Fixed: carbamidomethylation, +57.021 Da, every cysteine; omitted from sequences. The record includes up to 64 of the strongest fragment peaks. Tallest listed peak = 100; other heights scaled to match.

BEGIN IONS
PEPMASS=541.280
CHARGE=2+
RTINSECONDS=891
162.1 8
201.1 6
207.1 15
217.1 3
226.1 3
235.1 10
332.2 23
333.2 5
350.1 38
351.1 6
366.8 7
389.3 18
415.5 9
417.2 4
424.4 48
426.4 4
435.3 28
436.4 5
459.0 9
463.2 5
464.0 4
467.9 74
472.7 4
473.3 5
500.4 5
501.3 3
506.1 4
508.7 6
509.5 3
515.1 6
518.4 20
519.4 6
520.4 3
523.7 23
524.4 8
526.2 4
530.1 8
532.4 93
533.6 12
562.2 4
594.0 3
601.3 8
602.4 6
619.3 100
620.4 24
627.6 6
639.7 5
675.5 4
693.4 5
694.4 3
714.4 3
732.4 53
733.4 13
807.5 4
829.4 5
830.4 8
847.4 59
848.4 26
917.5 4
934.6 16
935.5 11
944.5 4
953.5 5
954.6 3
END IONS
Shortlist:
1. FSDITENKK (0.99)
Chemical formula: C47H76N12O17 | Calculated monoisotopic mass: 1080.5451 Da | Share of listed intensity explained: 76% | Bond coverage: 7 of 8 | Source protein: Lipoprotein (NWMN_0782, A0A0H3K6X5) | Location: 167-175 | Protein's organism: Staphylococcus aureus
Matched peaks: 389.3 y3, 518.4 y4, 619.3 y5, 732.4 y6, 366.8 y6++, 847.4 y7, 424.4 y7++, 934.6 y8, 467.9 y8++, 235.1 b2, 350.1 b3, 463.2 b4, 693.4 b6, 807.5 b7, 601.3 y5-H2O, 714.4 y6-H2O, 829.4 y7-H2O, 830.4 y7-NH3, 459.0 y8-H2O++, 217.1 b2-H2O, 332.2 b3-H2O, 207.1 a2, 532.4 precursor-H2O++, 351.1 b3 iso1, 519.4 y4 iso1, 620.4 y5 iso1, 733.4 y6 iso1, 848.4 y7 iso1

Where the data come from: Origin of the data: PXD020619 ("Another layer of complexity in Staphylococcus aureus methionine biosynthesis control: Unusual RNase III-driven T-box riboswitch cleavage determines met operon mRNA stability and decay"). Taxon: Staphylococcus aureus subsp. aureus str. Newman. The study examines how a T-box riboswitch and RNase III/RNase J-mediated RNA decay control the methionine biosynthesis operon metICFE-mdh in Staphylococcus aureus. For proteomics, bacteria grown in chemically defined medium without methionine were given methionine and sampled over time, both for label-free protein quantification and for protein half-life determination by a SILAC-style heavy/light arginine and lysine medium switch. Experimental condition: strain: Newman; material: cells; medium: chemically defined medium without methionine; treatment: methionine addition after methionine deprivation; dose: 10 mM methionine; time: 240 min after methionine addition; method: Orbitrap Elite, label-free. The peptides result from digestion with trypsin. The method of fragmentation was CID. Low-resolution MS/MS; allow 0.5 m/z on fragment masses.